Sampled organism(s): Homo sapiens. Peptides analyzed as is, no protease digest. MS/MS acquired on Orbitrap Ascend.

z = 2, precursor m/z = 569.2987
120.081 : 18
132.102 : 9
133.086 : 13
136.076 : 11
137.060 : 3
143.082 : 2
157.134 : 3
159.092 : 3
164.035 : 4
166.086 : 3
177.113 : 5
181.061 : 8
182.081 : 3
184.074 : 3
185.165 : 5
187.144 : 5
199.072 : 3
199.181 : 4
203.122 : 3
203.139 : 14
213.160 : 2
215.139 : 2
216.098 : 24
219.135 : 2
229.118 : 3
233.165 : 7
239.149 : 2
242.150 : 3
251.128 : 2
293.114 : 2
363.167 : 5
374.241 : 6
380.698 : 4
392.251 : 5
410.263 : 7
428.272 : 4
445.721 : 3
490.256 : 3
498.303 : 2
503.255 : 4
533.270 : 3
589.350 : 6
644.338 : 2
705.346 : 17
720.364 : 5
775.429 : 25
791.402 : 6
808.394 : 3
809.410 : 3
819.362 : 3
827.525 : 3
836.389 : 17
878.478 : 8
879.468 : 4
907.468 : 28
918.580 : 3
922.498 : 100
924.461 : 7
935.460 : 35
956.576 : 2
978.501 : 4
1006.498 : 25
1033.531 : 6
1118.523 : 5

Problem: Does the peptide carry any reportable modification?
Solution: Modifications to report: none.

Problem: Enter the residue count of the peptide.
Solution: It has 9 residues.

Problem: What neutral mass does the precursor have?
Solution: In daltons, 1136.583, from (m/z − 1.00728) × 2.

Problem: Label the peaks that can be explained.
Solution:
imm F	120.081
y1	132.102
imm W	159.092
b2-NH3	199.072
y2	203.139
b2	216.098
b3	363.167
FWR internal	490.256
y5	589.350
b5	705.346
y6	775.429
a6	808.394
b6-NH3	819.362
b6	836.389
a7	907.468
y7	922.498
b7	935.460
a8	978.501
b8	1006.498
y8-NH3	1033.531

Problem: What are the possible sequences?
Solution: SQFWRMVAL (confident)

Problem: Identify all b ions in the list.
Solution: b2, b3, b5, b6, b7 and b8.

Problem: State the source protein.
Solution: Queuine tRNA-ribosyltransferase catalytic subunit 1 (QTRT1, Q9BXR0), residues 237 to 245.